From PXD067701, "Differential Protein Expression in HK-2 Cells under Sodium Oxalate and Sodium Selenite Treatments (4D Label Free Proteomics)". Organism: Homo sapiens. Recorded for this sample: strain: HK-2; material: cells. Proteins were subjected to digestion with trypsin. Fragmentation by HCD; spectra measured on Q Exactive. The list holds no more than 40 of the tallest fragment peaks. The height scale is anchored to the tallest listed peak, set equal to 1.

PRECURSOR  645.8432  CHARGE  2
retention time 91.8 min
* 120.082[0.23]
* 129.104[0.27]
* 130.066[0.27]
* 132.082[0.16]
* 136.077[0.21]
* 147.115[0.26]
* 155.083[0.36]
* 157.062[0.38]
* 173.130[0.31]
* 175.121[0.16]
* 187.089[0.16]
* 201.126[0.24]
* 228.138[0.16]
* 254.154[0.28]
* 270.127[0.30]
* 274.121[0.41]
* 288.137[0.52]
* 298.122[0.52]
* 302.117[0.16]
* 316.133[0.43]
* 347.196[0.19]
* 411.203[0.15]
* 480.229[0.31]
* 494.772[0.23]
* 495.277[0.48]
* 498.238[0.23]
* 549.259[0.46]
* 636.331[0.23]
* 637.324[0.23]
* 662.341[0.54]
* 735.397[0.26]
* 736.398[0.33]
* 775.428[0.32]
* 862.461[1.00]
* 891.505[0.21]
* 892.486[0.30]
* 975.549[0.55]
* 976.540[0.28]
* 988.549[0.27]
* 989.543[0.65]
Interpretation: EWLSLLSDAEK - 0.99
Modified residues: none; Molecular formula: C58H91N13O20; Monoisotopic mass: 1289.6503 Da; Matched intensity: 48%; Bonds covered: 7 of 10; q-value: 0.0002; Protein: Extended synaptotagmin-1 (ESYT1, Q9BSJ8); Protein's organism: Homo sapiens; Specificity: one end was not made by the enzyme
Fragment ions: 129.104 y(1)-H2O, 147.115 y(1), 173.130 int. LS-CO, 201.126 int. LS, 288.137 a(2), 298.122 b(2)-H2O, 316.133 b(2), 347.196 y(3), 411.203 b(3)-H2O, 498.238 b(4)-H2O, 549.259 y(5), 637.324 precursor-NH3++, 662.341 y(6), 775.428 y(7), 862.461 y(8), 975.549 y(9)